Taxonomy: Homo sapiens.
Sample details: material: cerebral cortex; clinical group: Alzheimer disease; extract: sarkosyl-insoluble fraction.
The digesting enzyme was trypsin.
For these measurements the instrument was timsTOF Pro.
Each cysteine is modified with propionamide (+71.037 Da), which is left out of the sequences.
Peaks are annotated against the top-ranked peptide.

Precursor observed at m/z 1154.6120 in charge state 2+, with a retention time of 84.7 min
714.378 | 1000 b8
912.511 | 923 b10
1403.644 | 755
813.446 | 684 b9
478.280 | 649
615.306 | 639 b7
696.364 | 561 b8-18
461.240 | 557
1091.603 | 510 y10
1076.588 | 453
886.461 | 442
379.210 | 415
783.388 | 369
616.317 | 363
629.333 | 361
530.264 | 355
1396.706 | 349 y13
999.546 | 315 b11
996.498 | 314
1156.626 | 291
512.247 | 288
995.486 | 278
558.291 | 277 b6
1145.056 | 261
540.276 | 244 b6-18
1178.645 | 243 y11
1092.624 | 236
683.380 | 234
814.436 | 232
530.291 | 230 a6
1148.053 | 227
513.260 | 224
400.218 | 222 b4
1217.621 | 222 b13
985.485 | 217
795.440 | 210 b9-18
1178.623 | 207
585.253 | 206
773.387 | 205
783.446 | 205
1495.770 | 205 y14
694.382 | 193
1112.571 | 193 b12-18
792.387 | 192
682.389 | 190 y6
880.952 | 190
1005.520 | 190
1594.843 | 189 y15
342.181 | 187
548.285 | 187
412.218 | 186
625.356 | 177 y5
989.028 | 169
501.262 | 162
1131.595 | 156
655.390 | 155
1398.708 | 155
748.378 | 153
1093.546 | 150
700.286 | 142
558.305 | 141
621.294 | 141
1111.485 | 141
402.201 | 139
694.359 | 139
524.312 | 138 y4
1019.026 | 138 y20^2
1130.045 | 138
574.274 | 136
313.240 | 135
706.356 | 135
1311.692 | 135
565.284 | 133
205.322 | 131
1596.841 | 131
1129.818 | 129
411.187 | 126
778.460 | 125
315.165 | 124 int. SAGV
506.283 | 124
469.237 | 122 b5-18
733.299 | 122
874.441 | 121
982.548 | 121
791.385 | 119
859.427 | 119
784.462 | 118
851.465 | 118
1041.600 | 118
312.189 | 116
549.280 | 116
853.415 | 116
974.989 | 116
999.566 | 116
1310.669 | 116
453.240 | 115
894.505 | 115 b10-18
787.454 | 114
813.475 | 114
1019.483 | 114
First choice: SALQSAGVVVSMSPAQLGTTIYK (0.99)
Theoretical neutral mass: 2307.2144 Da
Bonds covered: 13 of 22
Precursor neutral mass: 2307.209 Da
Order taken from the database: S1-L3, S5-A6, P14-L17, T20-K23